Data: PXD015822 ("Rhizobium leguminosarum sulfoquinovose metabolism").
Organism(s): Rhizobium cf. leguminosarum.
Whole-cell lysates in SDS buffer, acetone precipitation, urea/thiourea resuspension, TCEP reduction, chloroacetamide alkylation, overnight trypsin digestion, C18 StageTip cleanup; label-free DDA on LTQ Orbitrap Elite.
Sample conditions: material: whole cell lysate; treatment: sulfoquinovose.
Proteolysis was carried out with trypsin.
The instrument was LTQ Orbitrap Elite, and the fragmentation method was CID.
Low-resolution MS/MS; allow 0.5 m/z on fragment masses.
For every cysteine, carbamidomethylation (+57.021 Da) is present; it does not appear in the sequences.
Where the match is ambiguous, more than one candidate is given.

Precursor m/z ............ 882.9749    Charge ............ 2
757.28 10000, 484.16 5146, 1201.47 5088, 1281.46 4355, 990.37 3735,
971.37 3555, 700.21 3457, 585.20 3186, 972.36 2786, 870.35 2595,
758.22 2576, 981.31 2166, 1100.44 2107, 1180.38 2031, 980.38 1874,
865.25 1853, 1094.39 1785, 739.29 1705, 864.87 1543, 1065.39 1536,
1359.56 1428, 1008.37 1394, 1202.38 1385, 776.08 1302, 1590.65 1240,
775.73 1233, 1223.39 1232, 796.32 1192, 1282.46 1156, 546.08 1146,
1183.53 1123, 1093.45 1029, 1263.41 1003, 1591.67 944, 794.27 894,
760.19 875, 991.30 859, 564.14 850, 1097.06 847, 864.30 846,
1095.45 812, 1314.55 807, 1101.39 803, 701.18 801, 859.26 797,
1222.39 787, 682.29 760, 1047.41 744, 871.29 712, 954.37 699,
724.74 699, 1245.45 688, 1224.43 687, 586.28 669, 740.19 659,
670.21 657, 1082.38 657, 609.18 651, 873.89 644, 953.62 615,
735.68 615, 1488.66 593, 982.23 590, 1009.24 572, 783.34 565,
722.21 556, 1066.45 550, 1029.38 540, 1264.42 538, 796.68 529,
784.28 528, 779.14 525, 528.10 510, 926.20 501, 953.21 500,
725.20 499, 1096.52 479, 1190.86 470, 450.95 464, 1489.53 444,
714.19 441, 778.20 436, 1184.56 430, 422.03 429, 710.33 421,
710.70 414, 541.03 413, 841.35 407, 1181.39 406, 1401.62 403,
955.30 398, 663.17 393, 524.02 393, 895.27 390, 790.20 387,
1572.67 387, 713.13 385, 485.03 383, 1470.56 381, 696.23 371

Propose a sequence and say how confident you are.
IYSSITETIGDTPLVR
Reliability: confident

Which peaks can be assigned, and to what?
450.95	b4
484.16	y4
485.03	y4 isotope
546.08	b5-H2O
564.14	b5
585.20	y5
586.28	y5 isotope
682.29	y6-H2O
700.21	y6
701.18	y6 isotope
739.29	y7-H2O
757.28	y7
758.22	y7 isotope
794.27	b7
870.35	y8
871.29	y8 isotope
873.89	parent-H2O++
895.27	b8
954.37	y9-NH3
955.30	y9-NH3 isotope
971.37	y9
972.36	y9 isotope
980.38	a9
990.37	b9-H2O
991.30	b9-H2O isotope
1008.37	b9
1009.24	b9 isotope
1047.41	b10-H2O
1065.39	b10
1066.45	b10 isotope
1082.38	y10-H2O
1100.44	y10
1101.39	y10 isotope
1180.38	b11
1181.39	b11 isotope
1183.53	y11-H2O
1201.47	y11
1202.38	y11 isotope
1263.41	b12-H2O
1264.42	b12-H2O isotope
1281.46	b12
1282.46	b12 isotope
1314.55	y12
1401.62	y13
1470.56	y14-H2O
1488.66	y14
1489.53	y14 isotope
1572.67	b15-H2O
1590.65	b15
1591.67	b15 isotope

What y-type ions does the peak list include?
y4, y5, y6, y7, y8, y9, y10, y11, y12, y13 and y14.

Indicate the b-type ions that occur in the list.
b4, b5, b7, b8, b9, b10, b11, b12 and b15.

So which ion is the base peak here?
m/z 757.28 represents y7, namely the last 7 residues (GDTPLVR), charge 1+.

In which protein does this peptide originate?
cysteine synthase (A4U53_32110, A0A179BD13, Rhizobium leguminosarum), residues 10 to 25 (shared; other genes: 8).